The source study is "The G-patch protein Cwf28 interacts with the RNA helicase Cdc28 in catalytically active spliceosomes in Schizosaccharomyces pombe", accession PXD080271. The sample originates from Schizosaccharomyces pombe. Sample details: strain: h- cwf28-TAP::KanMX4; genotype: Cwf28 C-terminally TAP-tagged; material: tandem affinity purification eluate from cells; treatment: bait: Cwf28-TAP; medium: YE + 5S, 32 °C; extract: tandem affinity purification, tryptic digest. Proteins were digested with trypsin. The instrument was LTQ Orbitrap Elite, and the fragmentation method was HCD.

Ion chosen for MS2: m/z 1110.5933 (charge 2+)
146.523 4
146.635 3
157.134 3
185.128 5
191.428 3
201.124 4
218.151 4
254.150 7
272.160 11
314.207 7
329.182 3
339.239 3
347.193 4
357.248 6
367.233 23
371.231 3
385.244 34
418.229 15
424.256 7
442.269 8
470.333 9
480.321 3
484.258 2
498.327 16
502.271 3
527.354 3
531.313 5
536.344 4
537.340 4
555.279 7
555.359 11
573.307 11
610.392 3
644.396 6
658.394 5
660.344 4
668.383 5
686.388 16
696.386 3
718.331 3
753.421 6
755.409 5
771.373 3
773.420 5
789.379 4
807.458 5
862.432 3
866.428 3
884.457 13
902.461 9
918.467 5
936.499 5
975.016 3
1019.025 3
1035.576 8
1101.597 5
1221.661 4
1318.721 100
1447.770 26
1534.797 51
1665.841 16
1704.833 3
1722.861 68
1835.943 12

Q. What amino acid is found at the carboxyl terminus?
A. K, that is, lysine.

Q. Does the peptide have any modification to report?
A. Nope.

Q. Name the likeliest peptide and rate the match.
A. AISLLGMSEPSVVEYLIAEAK (99%)

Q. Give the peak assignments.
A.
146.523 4 none
146.635 3 none
157.134 3 a2+
185.128 5 b2+
191.428 3 none
201.124 4 y2-NH3+
218.151 4 y2+
254.150 7 b3-H2O+
272.160 11 b3+
314.207 7 internal-ISL
329.182 3 y3-H2O+
339.239 3 none
347.193 4 y3+
357.248 6 a4+
367.233 23 b4-H2O+
371.231 3 internal-SLLG
385.244 34 b4+
418.229 15 y4+
424.256 7 none
442.269 8 none
470.333 9 a5+
480.321 3 b5-H2O+
484.258 2 none
498.327 16 b5+
502.271 3 none
527.354 3 none
531.313 5 y5+
536.344 4 none
537.340 4 b6-H2O+
555.279 7 none
555.359 11 none
573.307 11 none
610.392 3 none
644.396 6 y6+
658.394 5 a7+
660.344 4 none
668.383 5 b7-H2O+
686.388 16 b7+
696.386 3 none
718.331 3 none
753.421 6 none
755.409 5 b8-H2O+
771.373 3 none
773.420 5 b8+
789.379 4 none
807.458 5 y7+
862.432 3 none
866.428 3 none
884.457 13 b9-H2O+
902.461 9 b9+
918.467 5 y17++
936.499 5 y8+
975.016 3 y18++
1019.025 3 none
1035.576 8 y9+
1101.597 5 prec-H2O++
1221.661 4 y11+
1318.721 100 y12+
1447.770 26 y13+
1534.797 51 y14+
1665.841 16 y15+
1704.833 3 y16-H2O+
1722.861 68 y16+
1835.943 12 y17+

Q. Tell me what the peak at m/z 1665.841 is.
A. You are looking at y15+ at m/z 1665.841, which corresponds to the last 15 residues (MSEPSVVEYLIAEAK), charge 1+.

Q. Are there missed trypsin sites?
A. None.

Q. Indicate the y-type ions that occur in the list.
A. y2, y3, y4, y5, y6, y7, y8, y9, y11, y12, y13, y14, y15, y16, y17 and y18.

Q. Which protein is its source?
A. Pre-mRNA-splicing factor ATP-dependent RNA helicase-like protein cdc28 (cdc28, Q10752), residues 11 to 31.